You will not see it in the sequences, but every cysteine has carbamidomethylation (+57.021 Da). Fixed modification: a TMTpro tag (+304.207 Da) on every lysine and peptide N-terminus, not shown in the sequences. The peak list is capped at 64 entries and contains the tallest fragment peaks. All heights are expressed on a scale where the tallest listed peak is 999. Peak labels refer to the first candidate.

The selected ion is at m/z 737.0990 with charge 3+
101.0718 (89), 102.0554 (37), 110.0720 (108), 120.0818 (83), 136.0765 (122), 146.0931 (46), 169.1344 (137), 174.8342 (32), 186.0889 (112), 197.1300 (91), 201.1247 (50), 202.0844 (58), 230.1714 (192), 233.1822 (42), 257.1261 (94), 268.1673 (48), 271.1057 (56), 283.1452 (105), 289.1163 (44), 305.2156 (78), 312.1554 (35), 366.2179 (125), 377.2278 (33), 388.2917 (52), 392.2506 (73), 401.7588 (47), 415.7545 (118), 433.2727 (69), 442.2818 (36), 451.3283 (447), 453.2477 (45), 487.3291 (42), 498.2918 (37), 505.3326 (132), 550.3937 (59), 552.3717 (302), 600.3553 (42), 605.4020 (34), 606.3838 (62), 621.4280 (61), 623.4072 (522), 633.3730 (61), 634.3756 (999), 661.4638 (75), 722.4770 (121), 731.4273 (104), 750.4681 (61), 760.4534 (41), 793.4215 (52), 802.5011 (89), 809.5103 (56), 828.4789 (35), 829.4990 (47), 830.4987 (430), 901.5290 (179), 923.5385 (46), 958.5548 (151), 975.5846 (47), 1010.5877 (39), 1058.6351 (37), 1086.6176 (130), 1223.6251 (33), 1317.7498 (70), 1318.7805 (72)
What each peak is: 451.3283 is y_1 +K, 552.3717 is y_2 +T, 623.4072 is y_3 +A, 722.4770 is y_4 +V, 809.5103 is y_5 +S, 1010.5877 is y_7 +SN, 392.2506 is b_1 +S, 505.3326 is b_2 +L, 634.3756 is b_3 +E, 731.4273 is b_4 +P, 830.4987 is b_5 +V, 901.5290 is b_6 +A, 958.5548 is b_7 +G, 1086.6176 is b_8 +Q, 605.4020 is y_3-H2O, 487.3291 is b_2-H2O, 606.3838 is a_3, 802.5011 is a_5, 169.1344 is int(PV-CO), 186.0889 is int(GQ), 197.1300 is int(PV), 201.1247 is int(LS), 202.0844 is int(SN), 257.1261 is int(AGQ), 268.1673 is int(PVA), 271.1057 is int(SNS-H2O), 289.1163 is int(SNS), 453.2477 is int(PVAGQ), 101.0718 is Q immonium, 102.0554 is E immonium, 305.2156 is tag ion
Top hit: SLEPVAGQLSNSVATK, probability 99%
Formula: C84[13C]14H167N21[15N]4O31
Matched intensity: 70%
Cleavages seen: 14 of 15
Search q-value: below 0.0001
From protein: Enhancer of mRNA-decapping protein 4 (Edc4, Q3UJB9)
Residues whose order the peaks leave open: S10-N11

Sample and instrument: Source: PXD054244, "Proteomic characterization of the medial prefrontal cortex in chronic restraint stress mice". The sample is from Mus musculus. The sample: material: medial prefrontal cortex. Proteins were cut into peptides with trypsin. Acquisition was done on Orbitrap Fusion Lumos.